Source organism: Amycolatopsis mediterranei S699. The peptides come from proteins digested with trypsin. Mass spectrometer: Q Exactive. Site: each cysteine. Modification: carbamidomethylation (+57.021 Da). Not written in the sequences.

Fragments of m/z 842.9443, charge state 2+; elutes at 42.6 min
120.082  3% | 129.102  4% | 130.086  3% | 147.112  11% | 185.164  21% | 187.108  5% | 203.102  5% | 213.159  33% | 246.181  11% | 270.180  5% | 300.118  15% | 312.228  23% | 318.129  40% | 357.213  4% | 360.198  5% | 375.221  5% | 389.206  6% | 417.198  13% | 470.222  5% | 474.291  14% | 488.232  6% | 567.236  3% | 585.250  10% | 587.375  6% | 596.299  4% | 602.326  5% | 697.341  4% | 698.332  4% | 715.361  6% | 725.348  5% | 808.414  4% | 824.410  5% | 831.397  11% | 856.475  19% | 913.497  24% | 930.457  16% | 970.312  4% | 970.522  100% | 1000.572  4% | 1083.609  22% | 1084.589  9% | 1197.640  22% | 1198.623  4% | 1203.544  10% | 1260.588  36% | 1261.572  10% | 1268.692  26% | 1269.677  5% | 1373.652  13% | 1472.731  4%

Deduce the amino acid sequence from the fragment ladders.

Neutral mass 1683.874 Da (precursor m/z 842.9443, 2+).

y ions in order from the C-terminus, measured from water plus a proton (19.018):
y1 147.112: +128.094 = K
y2 246.181: +99.069 = V
y3 375.221: +129.040 = E
y4 474.291: +99.070 = V
y5 587.375: +113.084 = L/I
y? 856.475: +269.100 = residues left unassigned
y? 913.497: +57.022 = G
y? 970.522: +57.025 = G
y? 1083.609: +113.087 = L/I
y? 1197.640: +114.031 = N
y? 1268.692: +71.052 = A
From the last y ion to the whole peptide (MH+): 416.19 = residues left unassigned

b-ion series, N-terminus onward, starting at 1.007 (a proton):
b2 203.102: +202.095 = a gap (could be A + M, or T + T, in either order)
b3 318.129: +115.027 = D
b4 417.198: +99.069 = V
b5 488.232: +71.034 = A
b7 715.361: +227.129 = a gap (could be A + R, or L/I + N, or Q + V, in either order)

These singly charged ions give only part of the sequence: [202.095]DVANLGG[269.100]LVEVK. Read L as L or I.

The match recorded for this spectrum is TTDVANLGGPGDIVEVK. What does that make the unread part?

202.095 Da is TT, whose residues add up to 202.095.
269.100 Da is PGD, whose residues add up to 269.101.
The peptide's calculated mass is 1683.868 Da.

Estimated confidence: near certain, 99%
Interpreted peaks: y10+ (970.52); b3+ (318.13); internal-IV (213.16); y13+ (1268.69); y9+ (913.50); y12+ (1197.64); y11+ (1083.61); internal-IV-CO (185.16); y8+ (856.48); b3-H2O+ (300.12); y4+ (474.29); b4+ (417.20); y1+ (147.11); y2+ (246.18); b6-NH3+ (585.25); b7+ (715.36); y5+ (587.38); b5+ (488.23); b2+ (203.10); y3+ (375.22); b5-H2O+ (470.22); y1-H2O+ (129.10); b7-H2O+ (697.34); y3-H2O+ (357.21); b7-NH3+ (698.33); y1-NH3+ (130.09)